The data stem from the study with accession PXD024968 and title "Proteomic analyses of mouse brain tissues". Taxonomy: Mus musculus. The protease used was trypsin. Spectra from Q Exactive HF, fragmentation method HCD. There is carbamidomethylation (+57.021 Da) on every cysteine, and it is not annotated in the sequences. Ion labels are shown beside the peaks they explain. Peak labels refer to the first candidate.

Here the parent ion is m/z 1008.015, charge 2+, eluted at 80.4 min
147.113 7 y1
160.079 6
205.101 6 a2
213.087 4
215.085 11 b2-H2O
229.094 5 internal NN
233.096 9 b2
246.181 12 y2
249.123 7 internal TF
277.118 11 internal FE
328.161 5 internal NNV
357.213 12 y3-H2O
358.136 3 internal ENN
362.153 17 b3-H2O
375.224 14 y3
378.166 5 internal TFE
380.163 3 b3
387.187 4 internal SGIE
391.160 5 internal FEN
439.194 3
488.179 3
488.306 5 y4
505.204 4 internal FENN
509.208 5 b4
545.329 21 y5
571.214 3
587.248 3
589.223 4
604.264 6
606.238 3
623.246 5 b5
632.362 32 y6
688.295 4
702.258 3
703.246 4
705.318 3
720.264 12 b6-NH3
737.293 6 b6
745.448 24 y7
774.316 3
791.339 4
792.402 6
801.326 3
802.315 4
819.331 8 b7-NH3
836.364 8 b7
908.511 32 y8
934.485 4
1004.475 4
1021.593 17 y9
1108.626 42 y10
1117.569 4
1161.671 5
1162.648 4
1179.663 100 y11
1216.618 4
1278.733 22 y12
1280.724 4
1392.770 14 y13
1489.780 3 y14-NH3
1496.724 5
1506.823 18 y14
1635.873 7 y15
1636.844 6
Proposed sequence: MTFENNVASLYLSGIEVK
Est. probability: 0.99
Elemental formula: C90H143N21O29S; Backbone bonds with an ion: 16 of 17; Protein: Titin (Ttn, A2ASS6); Species: Mus musculus; Observed mass: 2014.015 Da